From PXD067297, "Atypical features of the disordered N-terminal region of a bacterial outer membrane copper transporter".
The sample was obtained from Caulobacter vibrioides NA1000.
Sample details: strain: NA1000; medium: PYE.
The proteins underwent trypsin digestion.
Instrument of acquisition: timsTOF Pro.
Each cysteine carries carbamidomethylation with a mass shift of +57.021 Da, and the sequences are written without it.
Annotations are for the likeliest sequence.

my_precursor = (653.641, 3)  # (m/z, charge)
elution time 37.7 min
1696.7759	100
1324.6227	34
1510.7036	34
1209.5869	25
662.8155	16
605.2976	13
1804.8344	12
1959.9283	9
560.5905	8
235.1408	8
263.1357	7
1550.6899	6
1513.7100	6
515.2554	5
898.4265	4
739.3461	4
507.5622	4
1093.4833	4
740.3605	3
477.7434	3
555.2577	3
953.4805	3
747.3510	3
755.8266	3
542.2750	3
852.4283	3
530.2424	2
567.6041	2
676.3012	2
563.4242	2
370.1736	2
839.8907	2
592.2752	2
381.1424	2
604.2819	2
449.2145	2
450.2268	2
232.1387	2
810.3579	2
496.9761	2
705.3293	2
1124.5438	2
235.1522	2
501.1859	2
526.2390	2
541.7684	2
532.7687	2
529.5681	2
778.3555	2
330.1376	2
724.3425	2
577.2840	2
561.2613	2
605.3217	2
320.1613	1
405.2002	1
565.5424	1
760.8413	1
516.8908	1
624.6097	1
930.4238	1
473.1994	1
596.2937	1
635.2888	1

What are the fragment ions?
232.1387: y2 +GR; 515.2554: y5 +PAD; 739.3461: y7 +HS; 370.1736: y7^2+; 852.4283: y8 +L; 953.4805: y9 +T; 1209.5869: y12 +GAQ; 605.2976: y12^2+; 1324.6227: y13 +D; 662.8155: y13^2+; 1510.7036: y14 +W; 1696.7759: y15 +W; 898.4265: y16^2+ +V; 263.1357: b2 +YV; 449.2145: b3 +W; 635.2888: b4 +W; 330.1376: y3-NH3; 532.7687: y10-NH3^2+; 596.2937: y12-H2O^2+; 747.3510: y14-NH3^2+; 839.8907: y15-H2O^2+; 235.1408: a2

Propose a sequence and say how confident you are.
YVWWDGAQTLHSPADGR (confidence 0.99)